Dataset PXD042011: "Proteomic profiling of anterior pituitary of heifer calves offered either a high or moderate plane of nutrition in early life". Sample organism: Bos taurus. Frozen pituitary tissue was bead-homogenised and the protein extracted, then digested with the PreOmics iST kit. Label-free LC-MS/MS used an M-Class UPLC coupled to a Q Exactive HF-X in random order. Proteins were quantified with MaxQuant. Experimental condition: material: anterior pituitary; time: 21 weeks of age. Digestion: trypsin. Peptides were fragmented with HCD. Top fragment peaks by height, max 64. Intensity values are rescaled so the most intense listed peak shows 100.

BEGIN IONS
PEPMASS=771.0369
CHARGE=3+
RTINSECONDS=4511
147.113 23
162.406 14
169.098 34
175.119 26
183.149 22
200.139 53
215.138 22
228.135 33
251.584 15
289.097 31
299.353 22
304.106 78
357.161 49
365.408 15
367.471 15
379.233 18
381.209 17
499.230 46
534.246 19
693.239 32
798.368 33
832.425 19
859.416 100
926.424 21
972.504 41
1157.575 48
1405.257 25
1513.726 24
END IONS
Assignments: y7 = 859.42; internal-PMQ = 357.16; y11 = 1157.58; b5 = 499.23; y8 = 972.50; b8 = 798.37; b3 = 289.10; y1 = 175.12; y14 = 1513.73; internal-PLPA = 379.23
Best candidate: AGC(+57.02)PLPAMPMQGGALSPEEELR
Match confidence: very likely, 90%
PTMs: carbamidomethylation on C3
Chemical formula: C97H159N27O32S3
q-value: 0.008
From protein: Neuronal pentraxin 2 (NPTX2, A0AAA9SAB8)
Location: 39-60
Measured neutral mass: 2310.089 Da